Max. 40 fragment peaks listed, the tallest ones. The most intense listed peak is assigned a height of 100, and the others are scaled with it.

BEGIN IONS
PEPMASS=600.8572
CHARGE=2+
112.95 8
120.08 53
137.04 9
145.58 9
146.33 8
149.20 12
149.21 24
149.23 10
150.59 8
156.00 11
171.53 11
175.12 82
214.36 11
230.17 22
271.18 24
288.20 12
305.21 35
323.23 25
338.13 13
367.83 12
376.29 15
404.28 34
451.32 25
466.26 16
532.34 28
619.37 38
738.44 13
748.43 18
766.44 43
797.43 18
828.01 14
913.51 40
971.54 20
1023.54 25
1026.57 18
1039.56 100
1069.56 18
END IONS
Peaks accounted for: 120.08 immonium F; 175.12 y1; 271.18 y2-NH3; 288.20 y2; 305.21 whole tag; 376.29 a1; 404.28 b1; 532.34 b2; 619.37 b3; 738.44 a4; 748.43 b4-H2O; 766.44 b4; 797.43 y6; 913.51 b5
Sequence: [TMTpro]-VQSFFLR
Est. probability: 98%
PTMs: a TMTpro tag on the N-terminus
Precursor error: +0.9 ppm
Share of listed intensity explained: 51%
From protein: Phosphatidylinositol 4-phosphate 3-kinase C2 domain-containing subunit alpha (Pik3c2a, Q61194)
Position in protein: 1082-1088
Taxon: Mus musculus
Stretches of unproven order: none

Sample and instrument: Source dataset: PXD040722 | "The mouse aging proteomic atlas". The origin of the sample is Mus musculus. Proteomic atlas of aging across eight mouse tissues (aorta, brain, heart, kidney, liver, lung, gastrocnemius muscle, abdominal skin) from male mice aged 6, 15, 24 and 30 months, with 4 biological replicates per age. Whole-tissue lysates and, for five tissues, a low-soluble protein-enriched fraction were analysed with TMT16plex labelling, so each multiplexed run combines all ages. Experimental condition: strain: C57BL/6J; genotype: wild type; mixed in run: ages 6, 15, 24 and 30 months. Digestion of the proteins employed trypsin. Acquisition was done on Orbitrap Fusion Lumos.